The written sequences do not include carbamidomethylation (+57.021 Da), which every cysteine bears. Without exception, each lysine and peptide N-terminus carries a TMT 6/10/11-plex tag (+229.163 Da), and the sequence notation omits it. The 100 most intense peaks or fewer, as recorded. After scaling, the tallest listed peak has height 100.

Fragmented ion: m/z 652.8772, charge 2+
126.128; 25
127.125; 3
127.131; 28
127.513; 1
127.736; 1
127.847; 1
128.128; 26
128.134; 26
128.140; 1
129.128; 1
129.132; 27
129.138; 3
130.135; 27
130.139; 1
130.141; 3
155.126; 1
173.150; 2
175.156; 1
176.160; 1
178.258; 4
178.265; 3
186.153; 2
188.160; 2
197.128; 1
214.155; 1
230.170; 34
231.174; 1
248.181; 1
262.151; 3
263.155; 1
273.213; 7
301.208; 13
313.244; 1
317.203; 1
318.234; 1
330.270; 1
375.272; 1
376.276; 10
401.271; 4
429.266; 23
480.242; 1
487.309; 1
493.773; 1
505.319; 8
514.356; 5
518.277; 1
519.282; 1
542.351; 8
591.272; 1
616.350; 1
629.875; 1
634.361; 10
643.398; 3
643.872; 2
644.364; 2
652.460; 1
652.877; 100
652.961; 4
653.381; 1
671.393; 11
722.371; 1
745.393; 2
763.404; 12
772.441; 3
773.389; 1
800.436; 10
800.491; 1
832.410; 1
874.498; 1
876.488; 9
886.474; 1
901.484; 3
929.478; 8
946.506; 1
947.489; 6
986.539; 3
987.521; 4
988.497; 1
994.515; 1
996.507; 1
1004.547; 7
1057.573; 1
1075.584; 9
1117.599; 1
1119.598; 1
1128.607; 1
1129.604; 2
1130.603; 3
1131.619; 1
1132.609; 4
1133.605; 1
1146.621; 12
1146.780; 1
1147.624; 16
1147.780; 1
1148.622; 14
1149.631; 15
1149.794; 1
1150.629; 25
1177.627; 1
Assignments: 126.128: reporter | 127.125: reporter | 127.131: reporter | 128.128: reporter | 128.134: reporter | 128.140: reporter | 129.128: reporter | 129.132: reporter | 129.138: reporter | 130.135: reporter | 130.139: reporter | 130.141: reporter | 230.170: tag ion | 231.174: tag ion 13C | 273.213: a1 | 301.208: b1 | 376.276: y1 | 401.271: a2 | 429.266: b2 | 487.309: y2-H2O | 493.773: y6-H2O 2+ | 505.319: y2 | 514.356: a3 | 542.351: b3 | 616.350: y3-H2O | 634.361: y3 | 643.398: a4 | 643.872: p-H2O 2+ | 644.364: p-NH3 2+ | 652.877: p 2+ | 653.381: p 2+ 13C | 671.393: b4 | 745.393: y4-H2O | 763.404: y4 | 772.441: a5 | 800.436: b5 | 876.488: y5 | 901.484: a6 | 929.478: b6 | 986.539: y6-H2O | 987.521: y6-NH3 | 1004.547: y6
Top candidate: AQLEEEK
Estimated probability: 50%
Also possible: AQIEEEK (prob. 50%)
Leucine and isoleucine cannot be told apart here.

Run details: Sample source (organism): Cricetulus griseus. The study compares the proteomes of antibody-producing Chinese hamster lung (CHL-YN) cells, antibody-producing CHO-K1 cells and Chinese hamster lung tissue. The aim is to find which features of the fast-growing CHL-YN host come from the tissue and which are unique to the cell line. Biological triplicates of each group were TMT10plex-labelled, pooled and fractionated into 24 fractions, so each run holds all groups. Sample conditions: tmt channels: CHO-K1-IgG cells, CHL-YN-IgG cells, lung tissue (triplicates); fraction: 23. Peptides were generated by digestion with trypsin. The mass spectrometer used was Orbitrap Fusion Lumos, with HCD as the fragmentation method.